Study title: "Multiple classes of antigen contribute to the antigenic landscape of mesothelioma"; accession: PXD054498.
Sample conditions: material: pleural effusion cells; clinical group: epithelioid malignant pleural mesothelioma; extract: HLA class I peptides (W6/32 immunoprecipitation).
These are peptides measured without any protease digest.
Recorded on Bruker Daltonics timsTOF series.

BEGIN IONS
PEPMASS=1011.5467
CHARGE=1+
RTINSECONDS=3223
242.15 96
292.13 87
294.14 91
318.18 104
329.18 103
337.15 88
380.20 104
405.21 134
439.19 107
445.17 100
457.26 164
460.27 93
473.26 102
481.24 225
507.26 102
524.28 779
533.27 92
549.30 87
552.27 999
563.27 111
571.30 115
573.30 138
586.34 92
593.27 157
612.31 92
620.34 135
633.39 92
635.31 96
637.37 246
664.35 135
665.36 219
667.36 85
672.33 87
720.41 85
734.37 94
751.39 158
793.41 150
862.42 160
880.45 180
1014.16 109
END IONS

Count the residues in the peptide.
Its length is 9 residues.

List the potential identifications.
AYIGFIQSL
ID confidence: almost certain

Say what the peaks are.
318.18 [int. IGF]; 329.18 [y3-H2O]; 405.21 [b4]; 460.27 [y4]; 481.24 [int. YIGF]; 524.28 [a5]; 552.27 [b5]; 637.37 [a6]; 664.35 [y6]; 665.36 [b6]; 793.41 [b7]; 862.42 [b8-H2O]; 880.45 [b8]

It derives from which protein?
Nck-associated protein 1-like (NCKAP1L, P55160), residues 746 to 754.

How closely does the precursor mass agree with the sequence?
Taking 1011.5510 as the calculated m/z, the error equals -4.2 ppm.